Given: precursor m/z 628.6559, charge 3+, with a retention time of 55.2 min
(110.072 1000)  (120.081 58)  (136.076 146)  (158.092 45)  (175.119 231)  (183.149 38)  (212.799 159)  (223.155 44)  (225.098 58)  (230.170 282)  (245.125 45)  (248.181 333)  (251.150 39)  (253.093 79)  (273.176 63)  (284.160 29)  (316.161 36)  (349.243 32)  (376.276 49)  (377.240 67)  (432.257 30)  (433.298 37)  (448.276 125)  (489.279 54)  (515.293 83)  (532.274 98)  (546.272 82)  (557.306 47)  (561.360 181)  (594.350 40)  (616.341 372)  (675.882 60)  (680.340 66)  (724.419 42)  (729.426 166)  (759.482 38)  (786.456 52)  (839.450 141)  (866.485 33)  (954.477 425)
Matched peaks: 175.119: y1; 432.257: y4; 680.340: y6; 377.240: b1; 448.276: b2; 561.360: b3; 724.419: b4; 839.450: b5; 954.477: b6; 546.272: b7²⁺; 158.092: y1-NH3; 245.125: y2-NH3; 316.161: y3-NH3; 515.293: y5-CH4SO; 616.341: y6-CH4SO; 729.426: y7-CH4SO; 866.485: y8-CH4SO; 349.243: a1; 223.155: int(HI-CO); 225.098: int(DH-CO); 251.150: int(HI); 253.093: int(DH); 110.072: imm(H); 120.081: imm(F); 136.076: imm(Y); 230.170: tag ion
Peptide matches:
1. (+229.16)-FALYDDHITM(+15.99)VASR	0.99
PTMs: a TMT 6/10/11-plex tag on the N-terminus and oxidation on M10
Chemical formula: C81[13C]4H131N20[15N]O25S
Share of listed intensity explained: 78%
Backbone bonds with an ion: 10 of 13
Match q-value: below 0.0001
Protein match: YbjN domain-containing protein (Synpcc7942_1412, Q31NC7)
Taxon: Synechococcus elongatus
Observed mass: 1882.946 Da
Order not fixed by the main ion series: T9-M10, V11-S13

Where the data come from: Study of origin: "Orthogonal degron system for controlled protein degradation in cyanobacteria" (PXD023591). Biological source: Synechococcus elongatus PCC 7942 = FACHB-805. Protein cleavage by trypsin.